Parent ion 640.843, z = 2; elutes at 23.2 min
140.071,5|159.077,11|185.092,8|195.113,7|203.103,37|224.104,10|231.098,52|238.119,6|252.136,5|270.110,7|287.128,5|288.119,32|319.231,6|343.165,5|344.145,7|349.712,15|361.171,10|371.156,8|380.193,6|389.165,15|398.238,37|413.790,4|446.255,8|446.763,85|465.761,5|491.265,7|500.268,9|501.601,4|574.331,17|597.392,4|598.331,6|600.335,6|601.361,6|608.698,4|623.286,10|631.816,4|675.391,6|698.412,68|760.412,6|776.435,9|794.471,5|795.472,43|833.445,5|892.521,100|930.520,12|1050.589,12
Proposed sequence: TEGTPPPPGQPAK[Label:2H(4)]
Assignment confidence: 99%
Could also be: nothing close
Matched intensity: 76%
Bonds covered: 7 of 12
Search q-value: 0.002
From protein: Probable E3 ubiquitin-protein ligase HECTD4 (HECTD4, Q9Y4D8)
Location: 2077-2089
Species: Homo sapiens
Neutral mass: 1279.671 Da
Order taken from the database: T1-E2, P8-Q10, P11-K13
Fragment matches: internal-GT 159.077; internal-PP 195.113; a_2 203.103; b_2 231.098; internal-PPG 252.136; b_3-H2O 270.110; b_3 288.119; y_3 319.231; y_7 2+ 349.712; a_4 361.171; b_4-H2O 371.156; internal-PPGQ 380.193; b_4 389.165; y_8 2+ 398.238; y_9 2+ 446.763; y_6 601.361; y_7 698.412; y_8 795.472; y_9 892.521; y_11 1050.589

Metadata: Sample organism: Homo sapiens. The sample: strain: HAP1; material: cells; dose: 5 µM; time: 4 hours; extract: diGly (ubiquitin remnant) peptide enrichment. Proteins were digested with trypsin. Instrument: Q Exactive Plus, HCD.